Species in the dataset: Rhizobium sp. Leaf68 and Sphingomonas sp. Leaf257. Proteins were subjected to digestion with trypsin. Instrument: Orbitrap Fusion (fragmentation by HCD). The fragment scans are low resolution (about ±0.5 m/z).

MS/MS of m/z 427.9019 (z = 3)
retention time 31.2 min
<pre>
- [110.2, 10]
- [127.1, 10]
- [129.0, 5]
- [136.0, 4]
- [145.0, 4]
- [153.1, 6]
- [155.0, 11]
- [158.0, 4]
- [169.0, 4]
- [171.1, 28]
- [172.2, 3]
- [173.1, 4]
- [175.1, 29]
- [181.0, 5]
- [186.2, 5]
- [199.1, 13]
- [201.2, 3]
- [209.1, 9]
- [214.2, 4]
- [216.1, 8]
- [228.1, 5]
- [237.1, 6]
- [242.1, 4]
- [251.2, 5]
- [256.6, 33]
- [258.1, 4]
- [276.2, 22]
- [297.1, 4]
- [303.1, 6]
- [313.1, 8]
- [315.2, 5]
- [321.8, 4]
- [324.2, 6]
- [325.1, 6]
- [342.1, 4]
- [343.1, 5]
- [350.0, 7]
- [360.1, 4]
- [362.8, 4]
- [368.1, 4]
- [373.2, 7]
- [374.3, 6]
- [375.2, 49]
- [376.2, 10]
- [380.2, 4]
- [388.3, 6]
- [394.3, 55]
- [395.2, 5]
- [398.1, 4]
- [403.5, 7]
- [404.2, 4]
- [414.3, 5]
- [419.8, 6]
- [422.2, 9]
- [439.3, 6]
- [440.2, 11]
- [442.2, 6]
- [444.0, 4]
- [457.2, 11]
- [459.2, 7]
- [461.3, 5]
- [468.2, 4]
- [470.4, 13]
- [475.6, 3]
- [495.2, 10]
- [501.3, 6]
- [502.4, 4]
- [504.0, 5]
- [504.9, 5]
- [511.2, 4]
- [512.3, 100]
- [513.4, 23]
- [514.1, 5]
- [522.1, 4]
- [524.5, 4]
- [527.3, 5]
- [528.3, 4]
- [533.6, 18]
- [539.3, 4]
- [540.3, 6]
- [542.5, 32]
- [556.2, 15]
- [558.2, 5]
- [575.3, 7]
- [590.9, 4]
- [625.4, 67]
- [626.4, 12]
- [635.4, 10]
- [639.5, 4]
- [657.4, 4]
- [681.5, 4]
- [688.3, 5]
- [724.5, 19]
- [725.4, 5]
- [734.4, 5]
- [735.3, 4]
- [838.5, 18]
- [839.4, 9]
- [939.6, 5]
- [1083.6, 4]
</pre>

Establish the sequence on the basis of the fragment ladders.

A neutral mass of 1280.684 Da follows from the precursor at m/z 427.9019 with charge 3+.

The y-ion series, read from the C-terminus, with a start of 19.018 (water plus a proton):
y1 175.1: +156.1 = R
y2 276.2: +101.1 = T
y3 375.2: +99.0 = V
y4 512.3: +137.1 = H
y5 625.4: +113.1 = L/I
y6 724.5: +99.1 = V
y7 838.5: +114.0 = N
y8 939.6: +101.1 = T
y10 1083.6: +144.0 = a gap, perhaps G + S
Last y ion to whole peptide (MH+): 198.1 = a gap, perhaps P + T, or V + V

Take a proton (1.007) as the start and read the b series from the N-terminus:
b2 199.1: +198.1 = a gap, perhaps P + T, or V + V
b 558.2: +359.1 = an unassigned stretch
b 657.4: +99.2 = V

These steps get as far as <198.1><144.0>TNVLHVTR, leaving the gaps open. Mass does not tell L from I, so L stands for either.

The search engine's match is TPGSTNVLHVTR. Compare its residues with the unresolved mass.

The gap of 198.1 is TP, calculated 198.100.
The gap of 144.0 is GS, calculated 144.053.
The whole peptide comes to 1280.684 Da, against 1280.684 measured.

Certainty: 0.99
Assigned peaks: y1+ 175.1, y2+ 276.2, y3+ 375.2, y4+ 512.3, y4++ 256.6, y5+ 625.4, y6+ 724.5, y6++ 362.8, y7+ 838.5, y7++ 419.8, y8+ 939.6, y8++ 470.4, y10+ 1083.6, y10++ 542.5, y11++ 590.9, y11+++ 394.3, b2+ 199.1, b6+ 558.2, b7+ 657.4, b4-H2O+ 325.1, b6-H2O+ 540.3, a2+ 171.1, prec-H2O+++ 422.2, H immonium 110.2, y3+ isotope 376.2, y4+ isotope 513.4, y5+ isotope 626.4, y6+ isotope 725.4, y7+ isotope 839.4